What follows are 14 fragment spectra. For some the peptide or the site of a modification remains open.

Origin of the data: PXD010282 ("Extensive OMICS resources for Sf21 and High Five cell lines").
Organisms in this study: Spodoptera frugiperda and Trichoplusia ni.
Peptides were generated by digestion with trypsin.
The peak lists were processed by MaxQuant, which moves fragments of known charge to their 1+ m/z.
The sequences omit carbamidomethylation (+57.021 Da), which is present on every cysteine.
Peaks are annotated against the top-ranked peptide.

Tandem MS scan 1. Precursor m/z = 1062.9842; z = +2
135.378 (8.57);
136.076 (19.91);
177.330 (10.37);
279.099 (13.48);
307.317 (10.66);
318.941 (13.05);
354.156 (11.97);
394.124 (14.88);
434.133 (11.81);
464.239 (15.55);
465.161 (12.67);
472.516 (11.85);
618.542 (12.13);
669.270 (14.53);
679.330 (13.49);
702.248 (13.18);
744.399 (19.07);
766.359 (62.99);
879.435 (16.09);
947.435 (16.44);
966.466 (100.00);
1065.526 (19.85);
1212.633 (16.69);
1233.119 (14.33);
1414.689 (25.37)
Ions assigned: 464.24 = y4, 679.33 = y6 +SQ, 766.36 = y7 +S, 879.44 = y8 +I, 966.47 = y9 +S, 1065.53 = y10 +V, 1212.63 = y11 +F, 1414.69 = y13 +SD, 279.10 = internal YD, 394.12 = internal YDD, 465.16 = internal AYDD, 136.08 = immonium Y
Suggested sequence: VAYDDFSDFVSISSQSTEK 90%
Bond coverage: 8 of 18
Source protein: Uncharacterized protein LOC113504835 isoform X1 (LOC113504835, A0A7E5WR35)
Organism: Trichoplusia ni
Precursor neutral mass: 2123.954 Da
Order not fixed by the main ion series: V1-F6, S7-D8, S14-Q15, S16-K19

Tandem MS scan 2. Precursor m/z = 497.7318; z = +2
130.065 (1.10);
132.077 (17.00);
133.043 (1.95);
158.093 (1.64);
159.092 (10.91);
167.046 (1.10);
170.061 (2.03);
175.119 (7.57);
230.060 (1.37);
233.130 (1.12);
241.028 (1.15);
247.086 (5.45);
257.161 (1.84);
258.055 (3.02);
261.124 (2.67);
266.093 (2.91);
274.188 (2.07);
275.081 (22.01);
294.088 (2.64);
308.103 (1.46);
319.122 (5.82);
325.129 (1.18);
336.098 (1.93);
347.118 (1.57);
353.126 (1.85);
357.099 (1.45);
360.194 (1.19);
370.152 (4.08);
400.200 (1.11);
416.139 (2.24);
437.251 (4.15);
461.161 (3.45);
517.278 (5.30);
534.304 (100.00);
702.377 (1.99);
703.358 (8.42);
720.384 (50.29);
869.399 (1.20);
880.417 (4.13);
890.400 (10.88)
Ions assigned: 175.12 = y1 +R, 274.19 = y2 +V, 437.25 = y3 +Y, 534.30 = y4 +P, 720.38 = y5 +W, 880.42 = y6 +C, 275.08 = b2 +NC, 461.16 = b3 +W, 158.09 = y1-NH3, 257.16 = y2-NH3, 517.28 = y4-NH3, 703.36 = y5-NH3, 258.06 = b2-NH3, 247.09 = a2, 233.13 = internal PY-CO, 261.12 = internal PY, 319.12 = internal CW-CO, 347.12 = internal CW, 360.19 = internal PYV, 133.04 = immonium C(cam), 159.09 = immonium W
Suggested sequence: NCWPYVR 99%
Bond coverage: 6 of 6
Source protein: Large ribosomal subunit protein uL2 (RpL8, Q95V39)
Organism: Spodoptera frugiperda
Precursor neutral mass: 993.449 Da
Order not fixed by the main ion series: none

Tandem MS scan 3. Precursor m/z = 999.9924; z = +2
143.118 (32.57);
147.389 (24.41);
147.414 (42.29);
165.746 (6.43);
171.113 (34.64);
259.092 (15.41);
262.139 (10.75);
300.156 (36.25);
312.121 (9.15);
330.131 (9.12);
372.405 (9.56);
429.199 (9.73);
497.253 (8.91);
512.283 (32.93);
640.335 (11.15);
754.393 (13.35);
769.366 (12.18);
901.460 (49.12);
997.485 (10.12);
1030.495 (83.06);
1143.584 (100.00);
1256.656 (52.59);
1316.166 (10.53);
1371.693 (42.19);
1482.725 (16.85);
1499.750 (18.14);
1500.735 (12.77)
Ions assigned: 262.14 = y2 +DK, 512.28 = y4 +HL, 640.34 = y5 +Q, 754.39 = y6 +N, 901.46 = y7 +F, 1030.50 = y8 +E, 1143.58 = y9 +L, 1256.66 = y10 +I, 1371.69 = y11 +D, 1499.75 = y12 +Q, 171.11 = b2 +GL, 300.16 = b3 +E, 429.20 = b4 +E, 1482.73 = y12-NH3, 143.12 = a2, 259.09 = internal EE, 312.12 = internal EEA-H2O, 330.13 = internal EEA
Suggested sequence: GLEEAQDILEFNQHLDK 99%
Bond coverage: 13 of 16
Precursor neutral mass: 1997.970 Da
Order not fixed by the main ion series: G1-L2, H14-L15, D16-K17

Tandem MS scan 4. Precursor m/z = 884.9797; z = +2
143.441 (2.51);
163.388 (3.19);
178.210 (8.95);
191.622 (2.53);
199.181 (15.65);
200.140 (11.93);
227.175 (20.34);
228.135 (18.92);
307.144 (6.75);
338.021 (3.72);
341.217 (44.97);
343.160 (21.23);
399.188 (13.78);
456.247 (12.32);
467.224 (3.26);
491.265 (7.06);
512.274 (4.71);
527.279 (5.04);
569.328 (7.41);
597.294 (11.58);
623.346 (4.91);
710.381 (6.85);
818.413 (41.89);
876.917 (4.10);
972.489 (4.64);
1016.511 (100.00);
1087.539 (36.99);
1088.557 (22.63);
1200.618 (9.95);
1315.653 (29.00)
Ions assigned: 307.14 = y2 +CK, 491.27 = y4 +AI, 818.41 = y7 +PTE, 1016.51 = y9 +PT, 1087.54 = y10 +A, 1200.62 = y11 +I, 1315.65 = y12 +D, 227.18 = b2 +LL, 341.22 = b3 +N, 569.33 = b5 +ID, 199.18 = a2, 200.14 = internal LN-CO, 228.14 = internal LN, 343.16 = internal NID, 399.19 = internal PTEA, 456.25 = internal LNID, 512.27 = internal PTEAI
Suggested sequence: LLNIDIAPTPTEAICK 99%
Bond coverage: 9 of 15
Source protein: DNA methyltransferase 1-associated protein 1 (LOC113497608, A0A7E5VXE6)
Organism: Trichoplusia ni
Precursor neutral mass: 1767.945 Da
Order not fixed by the main ion series: P8-T9, P10-E12, A13-I14, C15-K16

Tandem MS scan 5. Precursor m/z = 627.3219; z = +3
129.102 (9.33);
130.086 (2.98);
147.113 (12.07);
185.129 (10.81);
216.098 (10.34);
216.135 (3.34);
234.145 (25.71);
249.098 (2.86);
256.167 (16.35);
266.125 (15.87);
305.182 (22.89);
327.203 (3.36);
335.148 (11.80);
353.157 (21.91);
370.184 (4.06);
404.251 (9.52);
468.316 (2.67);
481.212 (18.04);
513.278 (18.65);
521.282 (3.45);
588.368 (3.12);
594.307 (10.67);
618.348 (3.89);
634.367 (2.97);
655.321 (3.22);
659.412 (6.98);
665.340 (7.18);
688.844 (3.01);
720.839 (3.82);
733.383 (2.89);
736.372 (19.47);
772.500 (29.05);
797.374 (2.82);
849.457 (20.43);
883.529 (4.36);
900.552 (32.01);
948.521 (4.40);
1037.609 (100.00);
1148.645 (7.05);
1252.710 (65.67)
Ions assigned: 513.28 = y5, 797.37 = y7 +HM(+15.99), 655.32 = y13++, 720.84 = y14++ +M, 185.13 = b2 +LA, 256.17 = b3 +A, 327.20 = b4 +A, 688.84 = y14-CH4SO++
Suggested sequence: LAAAIMGGVDAIHM(+15.99)PPGSR 90%
Bond coverage: 7 of 18
Precursor neutral mass: 1878.944 Da
Order not fixed by the main ion series: L1-A2, G7-I12, H13-M14, P15-R19

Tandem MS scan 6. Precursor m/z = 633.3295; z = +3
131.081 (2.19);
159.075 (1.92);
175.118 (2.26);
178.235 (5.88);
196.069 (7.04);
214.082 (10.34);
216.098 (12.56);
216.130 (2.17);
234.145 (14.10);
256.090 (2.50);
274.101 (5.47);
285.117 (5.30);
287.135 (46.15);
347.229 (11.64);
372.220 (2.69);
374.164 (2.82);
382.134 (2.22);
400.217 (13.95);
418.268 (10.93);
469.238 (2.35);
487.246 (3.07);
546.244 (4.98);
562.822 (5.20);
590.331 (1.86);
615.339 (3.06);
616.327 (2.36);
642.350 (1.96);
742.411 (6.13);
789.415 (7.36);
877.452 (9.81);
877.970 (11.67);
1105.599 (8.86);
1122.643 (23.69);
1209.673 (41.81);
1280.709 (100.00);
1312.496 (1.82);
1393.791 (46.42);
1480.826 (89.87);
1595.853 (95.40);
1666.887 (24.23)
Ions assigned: 175.12 = y1 +R, 1122.64 = y11, 1209.67 = y12 +S, 1280.71 = y13 +A, 1393.79 = y14 +L, 1480.83 = y15 +S, 1595.85 = y16 +D, 1666.89 = y17 +A, 214.08 = b3-H2O, 285.12 = b4-H2O, 131.08 = internal SA-CO, 159.08 = internal SA, 274.10 = internal SAD
Suggested sequence: GSSADSLASPGARPPLSATR 90%
Bond coverage: 8 of 19
Source protein: E3 ubiquitin-protein ligase TRIM33 (LOC113500246, A0A7E5W7Z8)
Organism: Trichoplusia ni
Precursor neutral mass: 1896.967 Da
Order not fixed by the main ion series: G1-S3, P10-T19

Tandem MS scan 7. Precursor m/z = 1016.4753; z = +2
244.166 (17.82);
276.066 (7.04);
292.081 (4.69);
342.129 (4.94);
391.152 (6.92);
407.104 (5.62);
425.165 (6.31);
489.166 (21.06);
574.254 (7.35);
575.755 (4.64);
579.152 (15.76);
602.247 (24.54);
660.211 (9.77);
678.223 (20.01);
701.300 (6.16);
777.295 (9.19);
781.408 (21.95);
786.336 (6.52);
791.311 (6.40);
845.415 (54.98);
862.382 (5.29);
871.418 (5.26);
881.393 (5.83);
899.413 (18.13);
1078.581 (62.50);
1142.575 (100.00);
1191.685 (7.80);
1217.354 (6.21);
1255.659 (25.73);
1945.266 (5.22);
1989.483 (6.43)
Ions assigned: 244.17 = y2 +PK, 845.42 = y7, 1142.58 = y10 +PTV, 1255.66 = y11 +L, 678.22 = b6, 777.30 = b7 +V, 781.41 = y7-CH4SO, 1078.58 = y10-CH4SO, 660.21 = b6-H2O, 276.07 = internal DC, 292.08 = internal CM, 342.13 = internal PED, 407.10 = internal DCM, 489.17 = internal PEDM(+15.99), 602.25 = internal PEDM(+15.99)I
Suggested sequence: VGDDCMVLPTVPEDM(+15.99)IPK 90%
Bond coverage: 5 of 17
Source protein: 1-Cys peroxiredoxin (LOC113495619, A0A7E5VPM0)
Organism: Trichoplusia ni
Precursor neutral mass: 2030.936 Da
Order not fixed by the main ion series: V1-M6, P9-V11, P12-I16, P17-K18

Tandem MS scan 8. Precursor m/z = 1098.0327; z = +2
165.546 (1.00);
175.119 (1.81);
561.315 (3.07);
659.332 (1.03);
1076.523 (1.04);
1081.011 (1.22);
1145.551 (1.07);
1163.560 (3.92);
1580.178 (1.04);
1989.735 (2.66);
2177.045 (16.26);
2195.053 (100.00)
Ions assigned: 175.12 = y1 +R, 561.32 = y4 +ETR, 1076.52 = y9, 1163.56 = y10 +S, 1145.55 = y10-H2O, 2195.05 = parent
Suggested sequence: EFVQSVLNDSSELADETRR 60%; or none of these 40%
Precursor neutral mass: 2194.051 Da

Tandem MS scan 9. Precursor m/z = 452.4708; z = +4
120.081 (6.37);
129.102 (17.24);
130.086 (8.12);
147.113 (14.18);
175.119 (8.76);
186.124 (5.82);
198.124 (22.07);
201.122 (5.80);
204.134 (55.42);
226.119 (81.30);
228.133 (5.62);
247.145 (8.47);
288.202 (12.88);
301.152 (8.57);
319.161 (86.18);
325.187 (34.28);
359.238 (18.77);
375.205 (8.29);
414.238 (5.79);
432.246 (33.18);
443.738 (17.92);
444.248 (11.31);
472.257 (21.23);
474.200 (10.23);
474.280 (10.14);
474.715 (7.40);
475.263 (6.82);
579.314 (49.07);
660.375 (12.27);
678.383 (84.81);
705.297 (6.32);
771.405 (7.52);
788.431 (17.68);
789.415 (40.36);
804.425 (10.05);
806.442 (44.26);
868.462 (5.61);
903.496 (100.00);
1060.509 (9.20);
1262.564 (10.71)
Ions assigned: 175.12 = y1 +R, 288.20 = y2 +L, 359.24 = y3 +A, 705.30 = b6, 1060.51 = b9 +LEL, 1262.56 = b11 +SD, 201.12 = a2
Suggested sequence: DIHDSHLELSDADALR 90%
Bond coverage: 6 of 15
Precursor neutral mass: 1805.854 Da
Order not fixed by the main ion series: D1-H6, L7-L9, S10-D11, A12-D13

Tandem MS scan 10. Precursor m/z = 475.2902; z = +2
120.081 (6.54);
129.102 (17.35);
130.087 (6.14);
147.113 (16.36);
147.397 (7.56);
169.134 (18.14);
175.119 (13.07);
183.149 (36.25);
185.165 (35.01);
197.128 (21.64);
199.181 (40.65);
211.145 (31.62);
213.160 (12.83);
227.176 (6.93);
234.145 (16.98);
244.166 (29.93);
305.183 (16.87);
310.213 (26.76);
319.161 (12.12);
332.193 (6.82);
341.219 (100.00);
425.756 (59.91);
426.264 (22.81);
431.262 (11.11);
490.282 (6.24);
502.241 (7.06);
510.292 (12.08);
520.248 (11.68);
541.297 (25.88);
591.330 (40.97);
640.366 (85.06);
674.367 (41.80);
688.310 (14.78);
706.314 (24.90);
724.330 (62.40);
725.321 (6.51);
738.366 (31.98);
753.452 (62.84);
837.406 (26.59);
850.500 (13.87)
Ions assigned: 147.11 = y1 +K, 244.17 = y2 +P, 341.22 = y3 +P, 541.30 = y5 +AE, 640.37 = y6 +V, 753.45 = y7 +L, 850.50 = y8 +P, 425.76 = y8++, 197.13 = b2 +VP, 310.21 = b3 +L, 129.10 = y1-H2O, 130.09 = y1-NH3, 169.13 = a2, 183.15 = internal PL-CO, 185.17 = internal LV-CO, 211.15 = internal PL, 213.16 = internal LV, 510.29 = internal PLVAE
Suggested sequence: VPLVAEPPK 99%
Bond coverage: 7 of 8
Source protein: Lipid storage droplets surface-binding protein 2 isoform X1 (LOC113493424, A0A7E5VFY4)
Organism: Trichoplusia ni
Precursor neutral mass: 948.566 Da
Order not fixed by the main ion series: A5-E6

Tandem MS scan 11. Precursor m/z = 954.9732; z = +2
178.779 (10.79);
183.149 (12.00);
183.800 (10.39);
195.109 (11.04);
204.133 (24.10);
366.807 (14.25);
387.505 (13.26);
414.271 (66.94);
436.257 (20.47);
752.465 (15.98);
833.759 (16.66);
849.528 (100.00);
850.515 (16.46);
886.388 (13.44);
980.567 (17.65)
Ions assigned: 204.13 = y2 +GK, 414.27 = y4 +PL, 752.47 = y7 +PLQ, 849.53 = y8 +P, 980.57 = y9 +M, 436.26 = internal PPLQ
Suggested sequence: DTGPIDSQDMPPLQPLGK 90%
Bond coverage: 5 of 17
Source protein: Uncharacterized protein LOC113504407 isoform X1 (LOC113504407, A0A7E5WNY6)
Organism: Trichoplusia ni
Precursor neutral mass: 1907.932 Da
Order not fixed by the main ion series: D1-D9, P12-Q14, P15-L16, G17-K18

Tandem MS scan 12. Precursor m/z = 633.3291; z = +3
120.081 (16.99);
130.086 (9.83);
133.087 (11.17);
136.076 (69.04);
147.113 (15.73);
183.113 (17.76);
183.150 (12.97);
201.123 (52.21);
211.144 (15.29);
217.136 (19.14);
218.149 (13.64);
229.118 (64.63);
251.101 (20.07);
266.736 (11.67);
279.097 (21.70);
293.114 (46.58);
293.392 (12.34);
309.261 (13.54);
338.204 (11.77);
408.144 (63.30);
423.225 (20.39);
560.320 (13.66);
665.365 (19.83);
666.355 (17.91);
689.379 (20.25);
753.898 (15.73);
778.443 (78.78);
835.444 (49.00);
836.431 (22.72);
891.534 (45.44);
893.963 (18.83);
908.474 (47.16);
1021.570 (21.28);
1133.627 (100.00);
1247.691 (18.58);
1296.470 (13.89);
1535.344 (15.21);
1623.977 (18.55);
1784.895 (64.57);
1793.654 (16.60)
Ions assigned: 147.11 = y1 +K, 423.23 = y3 +FE, 665.37 = y5 +NK, 778.44 = y6 +I, 891.53 = y7 +L, 1133.63 = y9 +NQ, 689.38 = y11++ +ML, 753.90 = y12++ +E, 835.44 = y13++ +Y, 1784.90 = y14 +D, 229.12 = b2 +ID, 130.09 = y1-NH3, 201.12 = a2, 251.10 = internal DY-CO, 279.10 = internal DY, 293.11 = internal YE, 408.14 = internal DYE, 120.08 = immonium F, 136.08 = immonium Y
Suggested sequence: IDYEMLNQLINKFEK 99%
Bond coverage: 10 of 14
Precursor neutral mass: 1896.965 Da
Order not fixed by the main ion series: M5-L6, N7-Q8, N11-K12, F13-E14

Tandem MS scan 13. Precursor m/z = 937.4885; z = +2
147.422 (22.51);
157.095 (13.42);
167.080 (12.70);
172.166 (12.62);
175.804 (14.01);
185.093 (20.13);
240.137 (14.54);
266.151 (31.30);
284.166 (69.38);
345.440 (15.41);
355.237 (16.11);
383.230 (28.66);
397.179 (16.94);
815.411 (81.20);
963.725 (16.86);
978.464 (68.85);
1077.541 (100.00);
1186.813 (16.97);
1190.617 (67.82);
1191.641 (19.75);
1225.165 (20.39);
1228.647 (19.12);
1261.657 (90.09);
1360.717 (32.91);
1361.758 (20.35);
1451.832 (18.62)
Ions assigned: 284.17 = y2 +HK, 815.41 = y7, 978.46 = y8 +Y, 1077.54 = y9 +V, 1190.62 = y10 +I, 1261.66 = y11 +A, 1360.72 = y12 +V, 397.18 = b4-H2O, 157.10 = internal PS-CO, 167.08 = internal PS-H2O, 185.09 = internal PS, 383.23 = internal PSVV
Suggested sequence: TEPSVVAIVYPFTADHK 90%
Bond coverage: 7 of 16
Source protein: ATP-citrate synthase (LOC113505697, A0A7E5WTZ2)
Organism: Trichoplusia ni
Precursor neutral mass: 1872.962 Da
Order not fixed by the main ion series: T1-V5, P11-D15, H16-K17

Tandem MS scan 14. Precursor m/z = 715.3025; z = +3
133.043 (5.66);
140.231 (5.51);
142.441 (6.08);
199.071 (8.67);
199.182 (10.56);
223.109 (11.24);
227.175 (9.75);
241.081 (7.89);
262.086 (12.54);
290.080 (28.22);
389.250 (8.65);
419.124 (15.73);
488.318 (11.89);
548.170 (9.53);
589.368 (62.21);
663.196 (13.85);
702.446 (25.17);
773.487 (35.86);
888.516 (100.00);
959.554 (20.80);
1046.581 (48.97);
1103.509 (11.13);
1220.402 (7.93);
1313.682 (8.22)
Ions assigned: 389.25 = y3 +LTR, 488.32 = y4 +V, 589.37 = y5 +T, 702.45 = y6 +L, 773.49 = y7 +A, 888.52 = y8 +D, 959.55 = y9 +A, 1046.58 = y10 +S, 290.08 = b2 +CE, 419.12 = b3 +E, 548.17 = b4 +E, 663.20 = b5 +D, 133.04 = a1, 262.09 = a2
Suggested sequence: CEEEDCQM(+15.99)SADALTVLTR 99%
Bond coverage: 12 of 17
Precursor neutral mass: 2142.886 Da
Order not fixed by the main ion series: C1-E2, C6-M8, L16-R18